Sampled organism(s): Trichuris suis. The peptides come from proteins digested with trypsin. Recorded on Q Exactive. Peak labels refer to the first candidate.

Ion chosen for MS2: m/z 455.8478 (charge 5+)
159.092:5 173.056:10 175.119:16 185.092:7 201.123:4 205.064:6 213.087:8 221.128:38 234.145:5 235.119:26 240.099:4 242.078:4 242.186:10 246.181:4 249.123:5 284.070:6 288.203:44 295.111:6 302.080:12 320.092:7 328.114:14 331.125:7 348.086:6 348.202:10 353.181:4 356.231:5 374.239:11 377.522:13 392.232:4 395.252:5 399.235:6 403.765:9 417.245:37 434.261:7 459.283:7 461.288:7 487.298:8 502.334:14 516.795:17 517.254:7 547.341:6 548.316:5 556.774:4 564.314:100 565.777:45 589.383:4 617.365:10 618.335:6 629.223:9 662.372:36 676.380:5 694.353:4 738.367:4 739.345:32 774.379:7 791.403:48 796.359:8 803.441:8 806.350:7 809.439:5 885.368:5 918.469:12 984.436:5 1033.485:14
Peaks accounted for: 565.777 is y10^2, 516.795 is b9^2, 328.114 is internal-PDD, 502.334 is y5, 1033.485 is y9, 377.522 is y10^3, 918.469 is y8, 374.239 is y4, 242.186 is b2, 617.365 is y6, 348.202 is internal-PHL, 629.223 is internal-PDDWD, 803.441 is y7, 459.283 is b8^2, 331.125 is internal-SQD, 517.254 is y9^2, 461.288 is internal-PHLL, 548.316 is internal-PHLLS, 676.380 is internal-PHLLSQ, 159.092 is immonium W, 356.231 is y4-H2O, 395.252 is b7^2, 246.181 is y2, 556.774 is y10-H2O^2, 589.383 is b5
Call: LKPHLLSQDLPDDWDKGAVK
Match confidence: almost certain, 99%
Chemical formula: C103H163N27O31 | Calculated monoisotopic mass: 2274.2008 Da | Source protein: Protein disulfide-isomerase (M513_06612, A0A085N2H7) | Protein positions: 347-366 | Taxon: Trichuris suis | Residues whose order the peaks leave open: L1-K2, P3-L5, L6-S7, G17-A18, V19-K20